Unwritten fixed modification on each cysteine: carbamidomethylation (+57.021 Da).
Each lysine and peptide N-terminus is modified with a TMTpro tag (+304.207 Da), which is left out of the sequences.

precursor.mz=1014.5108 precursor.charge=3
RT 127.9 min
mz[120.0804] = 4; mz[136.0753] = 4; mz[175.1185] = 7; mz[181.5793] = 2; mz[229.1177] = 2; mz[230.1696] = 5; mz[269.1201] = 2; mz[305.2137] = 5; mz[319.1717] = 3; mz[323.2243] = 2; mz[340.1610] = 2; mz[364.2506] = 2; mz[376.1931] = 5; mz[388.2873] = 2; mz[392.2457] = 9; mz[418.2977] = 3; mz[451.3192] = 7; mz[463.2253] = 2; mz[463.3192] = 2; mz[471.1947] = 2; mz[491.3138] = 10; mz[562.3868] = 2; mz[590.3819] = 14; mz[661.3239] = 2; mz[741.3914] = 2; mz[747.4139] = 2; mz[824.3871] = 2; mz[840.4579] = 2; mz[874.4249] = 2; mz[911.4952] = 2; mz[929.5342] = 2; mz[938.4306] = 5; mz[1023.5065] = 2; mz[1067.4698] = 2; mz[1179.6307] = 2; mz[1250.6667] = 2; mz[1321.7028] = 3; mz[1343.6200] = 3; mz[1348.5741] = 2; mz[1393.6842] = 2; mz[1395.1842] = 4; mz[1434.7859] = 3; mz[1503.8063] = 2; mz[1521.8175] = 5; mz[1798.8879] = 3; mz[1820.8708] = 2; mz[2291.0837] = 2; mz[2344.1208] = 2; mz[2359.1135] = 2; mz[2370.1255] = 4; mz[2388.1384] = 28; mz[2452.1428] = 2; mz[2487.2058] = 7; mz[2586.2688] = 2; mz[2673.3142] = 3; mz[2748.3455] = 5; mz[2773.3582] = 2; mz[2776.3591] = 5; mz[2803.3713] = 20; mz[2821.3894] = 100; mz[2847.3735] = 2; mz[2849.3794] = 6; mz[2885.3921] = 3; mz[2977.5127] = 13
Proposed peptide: SVVPGGGAVEAALSIYLENYATSM[Oxidation]GSR with a sodium ion in place of a proton (+21.982 Da) (unlocalised)
Probability correct: 40%
Measured neutral mass: 3040.511 Da
Peak assignments: 175.1185 is y1, 319.1717 is y3, 2452.1428 is y24, 392.2457 is b1, 491.3138 is b2, 590.3819 is b3, 929.5342 is b8, 1179.6307 is b10, 1250.6667 is b11, 1321.7028 is b12, 1434.7859 is b13, 1521.8175 is b14, 661.3239 is y7-CH4SO, 824.3871 is y8-CH4SO, 938.4306 is y9-CH4SO, 1067.4698 is y10-CH4SO, 1343.6200 is y12-CH4SO, 1798.8879 is y17-CH4SO, 2291.0837 is y23-CH4SO, 2388.1384 is y24-CH4SO, 2487.2058 is y25-CH4SO, 2586.2688 is y26-CH4SO, 1503.8063 is b14-H2O, 2849.3794 is b26-H2O, 364.2506 is a1, 463.3192 is a2, 562.3868 is a3, 340.1610 is int PGGGA, 136.0753 is imm(Y), 305.2137 is whole tag

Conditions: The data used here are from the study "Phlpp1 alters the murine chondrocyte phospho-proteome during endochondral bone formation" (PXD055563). Organism of origin: Mus musculus. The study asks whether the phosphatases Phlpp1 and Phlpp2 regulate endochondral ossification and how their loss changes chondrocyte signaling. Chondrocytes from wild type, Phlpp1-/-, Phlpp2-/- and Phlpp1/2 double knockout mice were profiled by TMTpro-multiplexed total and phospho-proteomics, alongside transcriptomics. Sample conditions: material: chondrocytes; extract: total protein (unenriched); fraction: 01. The protease here was trypsin. Tandem mass spectra were obtained on Orbitrap Fusion Lumos.